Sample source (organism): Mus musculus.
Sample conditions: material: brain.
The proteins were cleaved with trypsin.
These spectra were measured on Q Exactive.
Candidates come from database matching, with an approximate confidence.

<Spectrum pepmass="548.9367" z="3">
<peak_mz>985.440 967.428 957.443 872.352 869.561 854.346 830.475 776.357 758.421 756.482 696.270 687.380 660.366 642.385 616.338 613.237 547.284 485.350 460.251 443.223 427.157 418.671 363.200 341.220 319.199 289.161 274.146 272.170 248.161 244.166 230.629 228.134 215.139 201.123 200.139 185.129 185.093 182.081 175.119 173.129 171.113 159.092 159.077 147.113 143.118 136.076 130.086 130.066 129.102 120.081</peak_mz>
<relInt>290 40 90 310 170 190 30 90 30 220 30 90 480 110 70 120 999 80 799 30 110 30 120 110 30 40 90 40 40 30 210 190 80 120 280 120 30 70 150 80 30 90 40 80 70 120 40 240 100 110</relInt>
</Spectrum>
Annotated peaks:
* 175.119 = y1
* 363.200 = y3
* 460.251 = y4
* 230.629 = y4^2+
* 547.284 = y5
* 274.146 = y5^2+
* 660.366 = y6
* 830.475 = y8
* 427.157 = b4
* 613.237 = b5
* 872.352 = b8
* 985.440 = b9
* 443.223 = y4-17
* 696.270 = b6-18
* 854.346 = b8-18
* 967.428 = b9-18
* 957.443 = a9
* 143.118 = internal GL-28
* 159.077 = internal TG
* 171.113 = internal GL
* 173.129 = internal LS-28
* 185.093 = internal SP
* 201.123 = internal LS
* 159.092 = immonium W
Plausible peptides:
#1 SSHDWTTGLLSPSTR (0.99)
Mods: none; Elemental formula: C70H109N21O25; Monoisotopic mass: 1643.7903 Da; Mass error: -1.3 ppm; Bonds covered: 9 of 14; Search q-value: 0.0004; Source protein: A-kinase anchor protein SPHKAP (Sphkap, Q6NSW3); Neutral mass: 1643.788 Da; Stretches of unproven order: S1-D4, S13-T14